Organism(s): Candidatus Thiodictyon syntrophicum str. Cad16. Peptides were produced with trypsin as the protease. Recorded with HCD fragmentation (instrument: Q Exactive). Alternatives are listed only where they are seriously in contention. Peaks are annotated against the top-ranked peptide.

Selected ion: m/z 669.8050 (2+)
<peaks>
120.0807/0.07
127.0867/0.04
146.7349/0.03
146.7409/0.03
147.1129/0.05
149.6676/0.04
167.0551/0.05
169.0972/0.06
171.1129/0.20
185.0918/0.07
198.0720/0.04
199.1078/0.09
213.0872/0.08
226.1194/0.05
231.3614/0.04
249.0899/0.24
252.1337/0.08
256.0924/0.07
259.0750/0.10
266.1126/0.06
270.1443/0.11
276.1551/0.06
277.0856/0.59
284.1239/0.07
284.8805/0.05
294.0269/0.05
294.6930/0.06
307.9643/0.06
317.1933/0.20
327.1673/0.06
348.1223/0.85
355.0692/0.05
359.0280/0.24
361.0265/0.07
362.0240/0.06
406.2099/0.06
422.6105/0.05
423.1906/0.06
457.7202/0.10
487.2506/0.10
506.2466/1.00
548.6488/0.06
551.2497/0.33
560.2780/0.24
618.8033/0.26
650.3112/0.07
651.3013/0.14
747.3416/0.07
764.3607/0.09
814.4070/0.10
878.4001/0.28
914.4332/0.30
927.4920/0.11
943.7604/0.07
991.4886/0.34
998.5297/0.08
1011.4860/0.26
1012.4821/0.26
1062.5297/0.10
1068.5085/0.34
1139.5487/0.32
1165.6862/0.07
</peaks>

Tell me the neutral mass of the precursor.
Subtract 1.00728 from the m/z and multiply the result by 2: 1337.595 Da.

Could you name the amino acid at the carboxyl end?
K, that is, lysine.

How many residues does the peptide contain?
The peptide has 11 residues.

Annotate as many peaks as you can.
mz,ion
348.12,b3
277.09,b2
991.49,y8
551.25,y4
878.40,y7
249.09,a2
927.49,y8-CH4SO
1062.53,y9
259.08,b2-H2O
814.41,y7-CH4SO
487.25,y4-CH4SO
764.36,y6
998.53,y9-CH4SO
213.09,b2-CH4SO
747.34,y6-NH3
284.12,b3-CH4SO
276.16,y2
147.11,y1

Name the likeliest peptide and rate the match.
M(ox)EALNNVM(ox)QEK (confident)
Likely co-fragmented peptide: TPAGPPAADQDAAR (2+, m/z 669.33): b2 199.11, b3 270.14, y3 317.19, b4 327.17, y5 560.28, y9 914.43, y10 1011.49, y11 1068.51, y12 1139.55